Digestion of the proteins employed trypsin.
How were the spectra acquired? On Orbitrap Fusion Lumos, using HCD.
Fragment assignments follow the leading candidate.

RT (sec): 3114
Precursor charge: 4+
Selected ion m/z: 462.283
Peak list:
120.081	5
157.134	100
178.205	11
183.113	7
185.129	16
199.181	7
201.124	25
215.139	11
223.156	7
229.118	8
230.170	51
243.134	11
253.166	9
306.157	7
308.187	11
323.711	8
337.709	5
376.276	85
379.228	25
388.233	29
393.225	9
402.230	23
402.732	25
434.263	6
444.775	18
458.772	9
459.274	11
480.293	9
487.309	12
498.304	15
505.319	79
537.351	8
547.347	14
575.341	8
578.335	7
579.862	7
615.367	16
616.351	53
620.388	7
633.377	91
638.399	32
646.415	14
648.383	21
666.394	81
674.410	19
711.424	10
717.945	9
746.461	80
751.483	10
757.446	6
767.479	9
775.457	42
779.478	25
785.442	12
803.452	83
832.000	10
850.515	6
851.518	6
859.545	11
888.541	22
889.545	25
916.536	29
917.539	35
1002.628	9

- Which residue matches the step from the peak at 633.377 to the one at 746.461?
  They sit 113.084 apart, and that matches leucine or isoleucine (L/I) (residue mass 113.084).

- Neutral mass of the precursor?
  The value is 1845.103 Da, the product of (m/z − 1.00728) and 4.

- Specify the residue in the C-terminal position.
  K = lysine.

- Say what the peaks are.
  376.28 y1 +K(tmt)
505.32 y2 +E
253.17 y2 2+
633.38 y3 +Q
746.46 y4 +L
859.55 y5 +I
185.13 b2 +AL
779.48 b7
850.52 b8 +A
487.31 y2-H2O
615.37 y3-H2O
616.35 y3-NH3
308.19 y3-H2O 2+
157.13 a2
751.48 a7
201.12 int. EV-CO
215.14 int. LE-CO
229.12 int. EV
243.13 int. LE
306.16 int. PAH
498.30 int. EVIR
230.17 intact tag
851.52 b8 M+1

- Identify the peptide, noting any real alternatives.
  #1 ALEVIRPAHILQEK(tmt)	99%

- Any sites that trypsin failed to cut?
  Missed cleavages: none.